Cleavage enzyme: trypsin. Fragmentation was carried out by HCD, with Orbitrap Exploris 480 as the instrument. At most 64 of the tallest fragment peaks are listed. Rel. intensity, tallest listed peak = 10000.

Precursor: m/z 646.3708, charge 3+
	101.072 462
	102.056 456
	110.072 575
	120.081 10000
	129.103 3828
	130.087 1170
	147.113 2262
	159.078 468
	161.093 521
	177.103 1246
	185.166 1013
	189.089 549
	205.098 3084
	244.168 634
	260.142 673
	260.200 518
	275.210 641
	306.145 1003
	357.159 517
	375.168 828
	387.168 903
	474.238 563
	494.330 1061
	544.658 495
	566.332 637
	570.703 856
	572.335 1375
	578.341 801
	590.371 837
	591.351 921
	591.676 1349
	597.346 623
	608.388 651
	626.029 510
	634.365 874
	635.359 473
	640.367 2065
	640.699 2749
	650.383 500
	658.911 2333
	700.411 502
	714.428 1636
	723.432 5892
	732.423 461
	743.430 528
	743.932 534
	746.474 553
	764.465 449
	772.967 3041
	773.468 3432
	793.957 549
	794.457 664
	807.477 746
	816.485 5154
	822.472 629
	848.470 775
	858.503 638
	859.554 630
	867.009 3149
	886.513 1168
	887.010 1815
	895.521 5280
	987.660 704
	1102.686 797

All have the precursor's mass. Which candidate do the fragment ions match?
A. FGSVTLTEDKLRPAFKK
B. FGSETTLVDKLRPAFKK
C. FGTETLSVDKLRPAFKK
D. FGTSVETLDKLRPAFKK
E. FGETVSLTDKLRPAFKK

FGTSVETLDKLRPAFKK, choice D. Ion matches (b and y): 12 for A, 11 for B, 13 for C, 17 for D and 12 for E.

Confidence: high
Assignments: 120.081 immonium F, 723.432 y12++, 895.521 y16++, 816.485 y14++, 129.103 y1-H2O+, 773.468 y13++ M+1, 867.009 y15++, 205.098 b2+, 772.967 y13++, 640.699 parent-NH3+++, 658.911 y11++, 147.113 y1+, 640.367 parent-H2O+++, 887.010 y16-NH3++, 714.428 y12-H2O++, 177.103 a2+, 130.087 y1-NH3+, 886.513 y16-H2O++, 494.330 y8++, 306.145 b3+, 590.371 y5+, 375.168 b4-H2O+, 578.341 y15+++, 1102.686 y9+, 807.477 y14-H2O++, 987.660 y8+, 608.388 y10++, 275.210 y2+, 858.503 y15-NH3++, 859.554 y7+, 597.346 y16+++, 474.238 b5-H2O+, 746.474 y6+, 189.089 int. TS, 161.093 int. TS-CO, 544.658 y14+++, 159.078 int. GT, 102.056 immonium E